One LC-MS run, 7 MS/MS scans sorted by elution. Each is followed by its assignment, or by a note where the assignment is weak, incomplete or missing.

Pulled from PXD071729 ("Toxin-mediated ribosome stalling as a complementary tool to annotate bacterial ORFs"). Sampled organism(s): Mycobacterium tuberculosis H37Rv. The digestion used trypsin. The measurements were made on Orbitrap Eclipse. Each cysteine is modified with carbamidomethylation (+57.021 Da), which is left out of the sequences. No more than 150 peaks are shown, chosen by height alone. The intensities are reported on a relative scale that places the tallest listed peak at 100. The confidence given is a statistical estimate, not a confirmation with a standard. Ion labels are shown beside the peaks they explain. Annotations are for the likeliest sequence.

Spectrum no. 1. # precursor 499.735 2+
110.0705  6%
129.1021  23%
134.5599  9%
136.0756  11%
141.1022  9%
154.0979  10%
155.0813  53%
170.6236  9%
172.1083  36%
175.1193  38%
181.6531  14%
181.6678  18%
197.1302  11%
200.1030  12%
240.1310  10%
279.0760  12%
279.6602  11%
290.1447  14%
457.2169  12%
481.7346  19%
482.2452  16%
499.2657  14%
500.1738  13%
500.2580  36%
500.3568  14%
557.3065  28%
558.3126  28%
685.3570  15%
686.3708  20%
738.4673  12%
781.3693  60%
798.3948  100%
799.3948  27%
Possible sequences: not identified

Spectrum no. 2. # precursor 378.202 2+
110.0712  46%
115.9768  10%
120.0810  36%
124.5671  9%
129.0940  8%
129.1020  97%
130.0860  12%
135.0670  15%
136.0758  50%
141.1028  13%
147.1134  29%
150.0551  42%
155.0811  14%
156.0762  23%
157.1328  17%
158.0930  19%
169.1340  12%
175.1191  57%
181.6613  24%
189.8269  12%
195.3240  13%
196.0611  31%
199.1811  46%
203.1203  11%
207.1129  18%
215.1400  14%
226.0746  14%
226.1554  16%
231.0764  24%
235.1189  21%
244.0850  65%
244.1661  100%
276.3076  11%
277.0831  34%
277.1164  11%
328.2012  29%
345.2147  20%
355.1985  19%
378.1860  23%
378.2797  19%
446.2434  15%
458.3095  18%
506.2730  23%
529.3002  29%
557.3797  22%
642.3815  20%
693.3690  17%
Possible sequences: not identified

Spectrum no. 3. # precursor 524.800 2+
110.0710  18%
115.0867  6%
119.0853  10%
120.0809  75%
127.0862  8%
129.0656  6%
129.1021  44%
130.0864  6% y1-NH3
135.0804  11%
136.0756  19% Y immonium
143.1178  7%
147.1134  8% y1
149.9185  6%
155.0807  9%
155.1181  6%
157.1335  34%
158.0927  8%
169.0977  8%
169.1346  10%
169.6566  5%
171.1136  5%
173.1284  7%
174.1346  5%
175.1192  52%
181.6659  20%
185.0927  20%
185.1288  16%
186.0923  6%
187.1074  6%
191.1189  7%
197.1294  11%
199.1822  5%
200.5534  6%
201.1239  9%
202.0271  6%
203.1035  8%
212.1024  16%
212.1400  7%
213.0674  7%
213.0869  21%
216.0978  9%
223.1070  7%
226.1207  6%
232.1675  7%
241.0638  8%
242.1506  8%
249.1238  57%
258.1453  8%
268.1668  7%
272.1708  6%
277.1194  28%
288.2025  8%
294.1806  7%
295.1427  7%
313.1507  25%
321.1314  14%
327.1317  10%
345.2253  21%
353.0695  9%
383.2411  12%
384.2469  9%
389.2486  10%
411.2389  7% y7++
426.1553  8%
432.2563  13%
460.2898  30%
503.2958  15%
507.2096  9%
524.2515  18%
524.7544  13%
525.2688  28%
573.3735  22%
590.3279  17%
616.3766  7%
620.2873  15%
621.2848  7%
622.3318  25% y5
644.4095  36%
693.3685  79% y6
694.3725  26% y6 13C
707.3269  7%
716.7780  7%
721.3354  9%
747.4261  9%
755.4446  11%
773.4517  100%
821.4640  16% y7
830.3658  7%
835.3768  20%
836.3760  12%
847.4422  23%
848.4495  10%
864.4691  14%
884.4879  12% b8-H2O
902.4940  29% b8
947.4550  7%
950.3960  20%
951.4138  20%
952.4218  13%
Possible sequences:
* ARKAPQYSK	about even, 50%

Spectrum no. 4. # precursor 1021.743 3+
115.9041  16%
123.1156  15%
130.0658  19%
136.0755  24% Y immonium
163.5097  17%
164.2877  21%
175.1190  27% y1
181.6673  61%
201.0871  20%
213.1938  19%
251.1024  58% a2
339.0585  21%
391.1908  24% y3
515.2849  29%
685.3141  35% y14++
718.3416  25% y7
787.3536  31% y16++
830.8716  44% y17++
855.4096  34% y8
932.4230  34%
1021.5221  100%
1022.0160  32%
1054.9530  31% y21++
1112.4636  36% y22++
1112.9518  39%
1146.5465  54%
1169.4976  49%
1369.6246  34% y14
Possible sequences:
* DYGDEFLDMDSDSGFGPSTGDHGAQASER	highly likely, 90%
Elemental formula: C126H179N35O53S
Backbone bonds with an ion: 9 of 28
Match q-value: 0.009

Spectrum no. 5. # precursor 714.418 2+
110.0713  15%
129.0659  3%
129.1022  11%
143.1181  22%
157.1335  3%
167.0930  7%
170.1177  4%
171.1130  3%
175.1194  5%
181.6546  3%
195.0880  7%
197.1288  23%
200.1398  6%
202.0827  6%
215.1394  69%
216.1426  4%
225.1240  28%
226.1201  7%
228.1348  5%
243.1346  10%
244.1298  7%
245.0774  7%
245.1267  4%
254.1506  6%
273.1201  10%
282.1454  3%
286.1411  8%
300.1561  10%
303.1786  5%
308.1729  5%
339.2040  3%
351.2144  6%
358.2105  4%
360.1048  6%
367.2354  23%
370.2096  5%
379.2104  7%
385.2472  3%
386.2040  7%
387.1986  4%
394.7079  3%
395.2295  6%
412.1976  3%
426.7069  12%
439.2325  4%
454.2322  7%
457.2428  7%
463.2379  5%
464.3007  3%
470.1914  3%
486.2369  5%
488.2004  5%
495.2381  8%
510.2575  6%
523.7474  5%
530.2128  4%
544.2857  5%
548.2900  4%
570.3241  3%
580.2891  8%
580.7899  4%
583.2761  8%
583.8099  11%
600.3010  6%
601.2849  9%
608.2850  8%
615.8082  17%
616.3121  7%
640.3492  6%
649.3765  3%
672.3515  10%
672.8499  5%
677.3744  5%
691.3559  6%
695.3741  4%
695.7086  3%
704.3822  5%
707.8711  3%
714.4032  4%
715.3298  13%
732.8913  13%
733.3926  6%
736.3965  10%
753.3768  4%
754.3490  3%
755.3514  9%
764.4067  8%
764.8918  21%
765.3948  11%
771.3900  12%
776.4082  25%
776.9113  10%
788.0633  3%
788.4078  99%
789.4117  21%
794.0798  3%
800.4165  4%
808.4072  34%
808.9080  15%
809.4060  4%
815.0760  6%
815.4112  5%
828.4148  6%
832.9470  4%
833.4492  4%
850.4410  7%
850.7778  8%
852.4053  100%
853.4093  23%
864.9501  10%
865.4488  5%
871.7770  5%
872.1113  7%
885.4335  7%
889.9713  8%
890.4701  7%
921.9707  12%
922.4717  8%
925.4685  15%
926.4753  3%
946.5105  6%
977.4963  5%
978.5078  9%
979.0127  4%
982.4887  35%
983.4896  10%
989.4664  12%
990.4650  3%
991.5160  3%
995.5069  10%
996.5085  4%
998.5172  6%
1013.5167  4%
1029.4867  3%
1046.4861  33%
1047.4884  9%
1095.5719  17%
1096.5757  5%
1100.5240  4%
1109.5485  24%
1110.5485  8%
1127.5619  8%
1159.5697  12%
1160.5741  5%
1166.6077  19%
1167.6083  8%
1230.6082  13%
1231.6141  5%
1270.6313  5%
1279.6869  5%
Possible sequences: not identified
A peptide near this m/z would explain some peaks: ELGIDEDKLNISGGAIALGHPFGM(+15.99)TGAR (4+, m/z 714.62): y1 175.1194, b2 243.1346, b3 300.1561, y3 303.1786, y6 608.2850, y7 755.3514, y8 852.4053, y9 989.4664, b9 1013.5167, y10 1046.4861, b10 1127.5619, y11 1159.5697, y12 1230.6082

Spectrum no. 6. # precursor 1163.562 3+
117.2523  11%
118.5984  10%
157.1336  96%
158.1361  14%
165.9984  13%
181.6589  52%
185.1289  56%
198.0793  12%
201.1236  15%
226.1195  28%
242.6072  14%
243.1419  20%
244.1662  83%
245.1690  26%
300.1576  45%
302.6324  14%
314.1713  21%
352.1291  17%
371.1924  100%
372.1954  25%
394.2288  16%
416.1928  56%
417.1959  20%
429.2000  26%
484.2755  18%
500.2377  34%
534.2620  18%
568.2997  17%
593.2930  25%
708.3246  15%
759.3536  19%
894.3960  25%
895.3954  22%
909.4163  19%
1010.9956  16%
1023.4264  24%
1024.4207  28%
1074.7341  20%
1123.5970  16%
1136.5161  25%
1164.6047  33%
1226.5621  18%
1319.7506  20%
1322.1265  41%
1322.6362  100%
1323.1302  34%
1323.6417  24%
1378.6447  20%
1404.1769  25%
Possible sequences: unidentified

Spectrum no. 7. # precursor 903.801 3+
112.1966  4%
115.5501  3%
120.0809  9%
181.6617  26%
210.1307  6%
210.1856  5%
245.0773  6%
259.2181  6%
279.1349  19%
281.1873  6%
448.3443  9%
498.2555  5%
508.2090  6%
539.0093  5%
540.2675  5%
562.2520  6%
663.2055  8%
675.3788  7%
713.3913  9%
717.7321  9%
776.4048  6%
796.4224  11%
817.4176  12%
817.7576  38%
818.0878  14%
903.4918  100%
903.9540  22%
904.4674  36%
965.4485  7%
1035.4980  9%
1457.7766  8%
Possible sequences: unidentified